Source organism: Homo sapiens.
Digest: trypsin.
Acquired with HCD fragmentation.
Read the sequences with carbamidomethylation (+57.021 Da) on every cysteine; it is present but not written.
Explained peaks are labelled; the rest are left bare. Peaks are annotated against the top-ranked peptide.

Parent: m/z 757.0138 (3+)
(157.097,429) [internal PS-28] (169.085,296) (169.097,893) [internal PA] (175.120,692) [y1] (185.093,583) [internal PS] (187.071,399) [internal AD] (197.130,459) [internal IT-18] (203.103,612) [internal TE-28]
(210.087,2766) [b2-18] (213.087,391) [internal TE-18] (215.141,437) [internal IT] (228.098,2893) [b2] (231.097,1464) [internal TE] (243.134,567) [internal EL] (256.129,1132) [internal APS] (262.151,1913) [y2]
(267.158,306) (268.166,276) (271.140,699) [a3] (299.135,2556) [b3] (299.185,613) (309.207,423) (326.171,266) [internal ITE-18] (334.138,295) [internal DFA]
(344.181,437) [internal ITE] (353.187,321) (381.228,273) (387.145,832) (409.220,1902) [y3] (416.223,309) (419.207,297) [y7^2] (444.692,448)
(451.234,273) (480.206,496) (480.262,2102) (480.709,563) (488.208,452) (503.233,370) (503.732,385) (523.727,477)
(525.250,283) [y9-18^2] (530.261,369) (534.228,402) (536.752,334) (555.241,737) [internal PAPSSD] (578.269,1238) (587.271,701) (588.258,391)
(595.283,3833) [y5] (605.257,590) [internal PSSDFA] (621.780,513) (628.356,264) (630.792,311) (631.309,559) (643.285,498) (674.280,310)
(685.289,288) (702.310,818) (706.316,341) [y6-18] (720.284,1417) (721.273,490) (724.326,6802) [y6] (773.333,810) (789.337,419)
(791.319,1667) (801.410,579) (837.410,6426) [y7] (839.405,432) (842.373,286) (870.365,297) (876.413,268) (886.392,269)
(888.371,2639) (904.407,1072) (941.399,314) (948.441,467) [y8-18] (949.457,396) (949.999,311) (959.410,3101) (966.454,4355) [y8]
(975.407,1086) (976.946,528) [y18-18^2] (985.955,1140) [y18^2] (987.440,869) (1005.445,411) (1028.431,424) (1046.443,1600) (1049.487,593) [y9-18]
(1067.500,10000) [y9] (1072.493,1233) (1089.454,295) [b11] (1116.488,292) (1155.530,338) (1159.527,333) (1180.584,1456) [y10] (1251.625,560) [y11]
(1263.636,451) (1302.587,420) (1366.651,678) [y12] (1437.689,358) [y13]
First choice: (carb)-SPAPSSDFADAITELEDAFSR (0.99)
Explained intensity: 62%
Protein match: IQ motif and SEC7 domain-containing protein 1 (IQSEC1, Q6DN90)
Location: 225-245
Organism: Homo sapiens
Residues whose order the peaks leave open: S1-P2, P4-F8, D17-A18